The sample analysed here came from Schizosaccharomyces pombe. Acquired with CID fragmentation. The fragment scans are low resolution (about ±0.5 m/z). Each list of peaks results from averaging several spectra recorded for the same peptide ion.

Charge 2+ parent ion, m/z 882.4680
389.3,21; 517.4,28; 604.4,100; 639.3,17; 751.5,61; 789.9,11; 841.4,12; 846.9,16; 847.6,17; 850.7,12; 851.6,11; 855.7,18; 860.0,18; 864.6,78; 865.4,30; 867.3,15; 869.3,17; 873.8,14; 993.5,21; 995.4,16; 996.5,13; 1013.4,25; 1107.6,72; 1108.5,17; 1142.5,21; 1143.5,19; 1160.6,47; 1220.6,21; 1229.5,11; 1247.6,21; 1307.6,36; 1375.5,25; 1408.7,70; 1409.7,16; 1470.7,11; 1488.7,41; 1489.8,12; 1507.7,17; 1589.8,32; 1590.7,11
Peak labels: [(389.3, "y3+ +ITR"), (517.4, "y4+ +Q"), (604.4, "y5+ +S"), (751.5, "y6+ +F"), (864.6, "y7+ +L"), (993.5, "y8+ +E"), (1107.6, "y9+ +N"), (1220.6, "y10+ +I"), (1307.6, "y11+ +S"), (1408.7, "y12+ +T"), (1507.7, "y13+ +V"), (789.9, "y14++ +A"), (1013.4, "b10+"), (1160.6, "b11+ +F"), (1247.6, "b12+ +S"), (1375.5, "b13+ +Q"), (1488.7, "b14+ +I"), (1589.8, "b15+ +T"), (639.3, "b7-H2O+"), (995.4, "b10-H2O+"), (1142.5, "b11-H2O+"), (1229.5, "b12-H2O+"), (1470.7, "b14-H2O+"), (865.4, "y7+ M+1"), (1108.5, "y9+ M+1"), (1409.7, "y12+ M+1"), (1489.8, "b14+ M+1"), (1590.7, "b15+ M+1")]
Hits:
#1 NAAVTSINELFSQITR (confidence 0.99)
Chemical formula: C76H126N22O26 | Theoretical neutral mass: 1762.9214 Da | Bond coverage: 14 of 15 | Protein's organism: Schizosaccharomyces pombe | Residues the ladder does not order: N1-A2